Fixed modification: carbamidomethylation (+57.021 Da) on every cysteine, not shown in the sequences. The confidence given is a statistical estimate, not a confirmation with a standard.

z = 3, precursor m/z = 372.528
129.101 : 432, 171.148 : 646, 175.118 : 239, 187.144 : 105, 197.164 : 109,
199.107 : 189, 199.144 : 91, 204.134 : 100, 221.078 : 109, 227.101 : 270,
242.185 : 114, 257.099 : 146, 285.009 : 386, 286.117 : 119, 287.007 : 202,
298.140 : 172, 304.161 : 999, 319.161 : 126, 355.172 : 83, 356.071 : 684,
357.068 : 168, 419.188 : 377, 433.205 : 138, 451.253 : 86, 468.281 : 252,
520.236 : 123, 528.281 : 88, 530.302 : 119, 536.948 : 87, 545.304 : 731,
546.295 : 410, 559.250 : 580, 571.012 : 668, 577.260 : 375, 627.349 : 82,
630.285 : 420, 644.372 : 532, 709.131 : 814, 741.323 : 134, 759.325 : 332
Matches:
#1 KLPEAGTDER (confidence 0.99)
PTMs: none | Calculated mass: 1114.5619 Da | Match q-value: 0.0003 | Protein match: LD30155p (lost, Q9VN21) | Location: 364-373 | Organism: Drosophila melanogaster | Order not shown by the fragments: K1-L2, P3-E4
What each peak is:
y1: 175.118
y2: 304.161
y3: 419.188
y4: 520.236
y5: 577.260
b2: 242.185
b4: 468.281
y5-H2O: 559.250
y6-H2O: 630.285
y7-H2O: 759.325
b4-NH3: 451.253
internal PEA: 298.140

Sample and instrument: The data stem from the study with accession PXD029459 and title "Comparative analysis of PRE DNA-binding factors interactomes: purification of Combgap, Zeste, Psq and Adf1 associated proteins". The sample was obtained from Drosophila melanogaster. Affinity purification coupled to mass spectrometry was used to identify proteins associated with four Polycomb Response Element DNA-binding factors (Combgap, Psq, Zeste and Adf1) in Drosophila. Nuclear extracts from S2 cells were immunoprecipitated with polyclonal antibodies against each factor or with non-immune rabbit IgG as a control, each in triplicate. Conditions of this sample: strain: S2 cells; material: nuclear extract; extract: immunoprecipitation eluate. The protein sample was treated with trypsin for digestion. Instrument: Orbitrap Fusion Lumos.